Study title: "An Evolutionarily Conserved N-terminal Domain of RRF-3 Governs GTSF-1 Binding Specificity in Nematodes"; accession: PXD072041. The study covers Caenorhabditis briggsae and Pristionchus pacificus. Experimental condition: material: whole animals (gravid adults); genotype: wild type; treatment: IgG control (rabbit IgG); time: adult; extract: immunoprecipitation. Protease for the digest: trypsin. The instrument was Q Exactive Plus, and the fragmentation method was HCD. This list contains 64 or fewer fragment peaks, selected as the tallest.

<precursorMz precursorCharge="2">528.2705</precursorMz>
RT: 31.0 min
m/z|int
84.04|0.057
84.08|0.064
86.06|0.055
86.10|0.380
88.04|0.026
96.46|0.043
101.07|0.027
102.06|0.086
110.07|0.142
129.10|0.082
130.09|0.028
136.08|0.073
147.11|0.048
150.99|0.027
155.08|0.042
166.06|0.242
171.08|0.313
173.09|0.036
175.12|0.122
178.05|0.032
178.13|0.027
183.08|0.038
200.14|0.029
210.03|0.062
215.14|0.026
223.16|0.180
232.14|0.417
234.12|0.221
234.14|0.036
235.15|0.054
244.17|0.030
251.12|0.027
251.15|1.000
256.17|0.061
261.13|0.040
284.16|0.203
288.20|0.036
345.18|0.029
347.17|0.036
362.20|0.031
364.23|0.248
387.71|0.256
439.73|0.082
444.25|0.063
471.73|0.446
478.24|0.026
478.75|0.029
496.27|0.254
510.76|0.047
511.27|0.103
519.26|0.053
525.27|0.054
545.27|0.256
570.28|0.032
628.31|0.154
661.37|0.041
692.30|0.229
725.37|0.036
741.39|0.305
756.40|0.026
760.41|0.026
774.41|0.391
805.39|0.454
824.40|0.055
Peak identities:
| m/z | ion |
|---|---|
| 175.12 | y_1 +R |
| 232.14 | y_2 +G |
| 347.17 | y_3 +D |
| 545.27 | y_5 +PT |
| 692.30 | y_6 +M[Oxidation] |
| 805.39 | y_7 +I |
| 471.73 | y_8(2+) +H |
| 251.15 | b_2 +LH |
| 364.23 | b_3 +I |
| 511.27 | b_4 +M[Oxidation] |
| 824.40 | b_7 +PTD |
| 628.31 | y_6-CH4SO |
| 741.39 | y_7-CH4SO |
| 439.73 | y_8-CH4SO(2+) |
| 223.16 | a_2 |
| 496.27 | parent-CH4SO(2+) |
| 519.26 | parent-H2O(2+) |
| 261.13 | internal IM[Oxidation] |
| 86.10 | imm L/I |
| 88.04 | imm D |
| 110.07 | imm H |
Candidate: LHIM[Oxidation]PTDGR (secure, 99%)
PTMs: oxidation on M4
Elemental formula: C44H74N14O14S
Theoretical neutral mass: 1054.5230 Da
Mass error: +3.3 ppm
Cleavages seen: 7 of 8
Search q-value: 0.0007
Protein match: Fibronectin type-III domain-containing protein (WBGene00107389, A0A8R1UDF7)
Organism: Pristionchus pacificus
Precursor neutral mass: 1054.526 Da
Stretches of unproven order: P5-T6